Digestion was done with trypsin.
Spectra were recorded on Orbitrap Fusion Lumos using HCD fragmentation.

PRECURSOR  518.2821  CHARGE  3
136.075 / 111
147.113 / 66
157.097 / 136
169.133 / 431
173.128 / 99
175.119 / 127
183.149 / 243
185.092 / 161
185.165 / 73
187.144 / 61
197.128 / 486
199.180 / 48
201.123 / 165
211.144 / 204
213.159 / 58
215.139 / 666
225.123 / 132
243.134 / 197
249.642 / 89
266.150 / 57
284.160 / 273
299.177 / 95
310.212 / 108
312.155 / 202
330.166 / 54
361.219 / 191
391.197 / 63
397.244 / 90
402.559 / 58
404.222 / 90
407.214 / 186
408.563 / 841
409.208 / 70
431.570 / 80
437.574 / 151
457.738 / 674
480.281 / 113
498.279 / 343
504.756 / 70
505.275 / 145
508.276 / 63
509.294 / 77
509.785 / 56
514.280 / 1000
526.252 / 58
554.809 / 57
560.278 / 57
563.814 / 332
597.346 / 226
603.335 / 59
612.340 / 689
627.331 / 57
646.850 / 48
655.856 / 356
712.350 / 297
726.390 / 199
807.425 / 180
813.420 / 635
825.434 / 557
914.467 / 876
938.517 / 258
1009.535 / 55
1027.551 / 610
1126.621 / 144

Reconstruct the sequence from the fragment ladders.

At charge 3+, a precursor m/z of 518.2821 gives a neutral mass of 1551.824 Da.

y series, reading in from the C-terminus, initial value water plus a proton (19.018):
y1 175.119: +156.101 = R
y3 361.219: +186.100 = a gap, perhaps S + V
y4 498.279: +137.060 = H
y5 597.346: +99.067 = V
y6 726.390: +129.044 = E
y7 813.420: +87.030 = S
y8 914.467: +101.047 = T
y9 1027.551: +113.084 = L/I
y10 1126.621: +99.070 = V
Final y -> MH+: 426.21 = a stretch of undetermined residues

b ladder as read from the N-terminus, with a proton (1.007) as the base:
b2 243.134: +242.127 = a gap, perhaps E + L/I, or K + N
b3 330.166: +87.032 = S

b 330.166 plus y 1126.621 differs from the neutral mass plus two protons by 97.05 = P

Combined: (242.127 Da)SPVLTSEVH(186.100 Da)R. These steps give only the mass of each gap. Leu and Ile weigh the same, so both are written L.

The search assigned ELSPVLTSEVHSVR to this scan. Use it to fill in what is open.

EL weighs 242.127, for the gap of 242.127.
SV weighs 186.100, for the gap of 186.100.
Whole peptide: calculated 1551.826 Da, measured 1551.824.

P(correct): 99%
Annotation:
157.097  SP-CO internal
169.133  PV-CO internal
173.128  LS-CO internal
175.119  y1
185.092  SP internal
185.165  VL-CO internal
197.128  PV internal
201.123  LS internal
213.159  VL internal
215.139  a2
225.123  b2-H2O
243.134  b2
249.642  y4 2+
266.150  SPV-H2O internal
284.160  SPV internal
299.177  y5 2+
310.212  PVL internal
312.155  b3-H2O
330.166  b3
361.219  y3
397.244  LSPV internal
407.214  y7 2+
408.563  y11 3+
409.208  b4-H2O
437.574  y12 3+
457.738  y8 2+
498.279  y4
505.275  y9-H2O 2+
508.276  b5-H2O
514.280  y9 2+
554.809  y10-H2O 2+
563.814  y10 2+
597.346  y5
603.335  y11-H2O 2+
612.340  y11 2+
627.331  PVLTSE internal
646.850  y12-H2O 2+
655.856  y12 2+
726.390  y6
813.420  y7
914.467  y8
1009.535  y9-H2O
1027.551  y9
1126.621  y10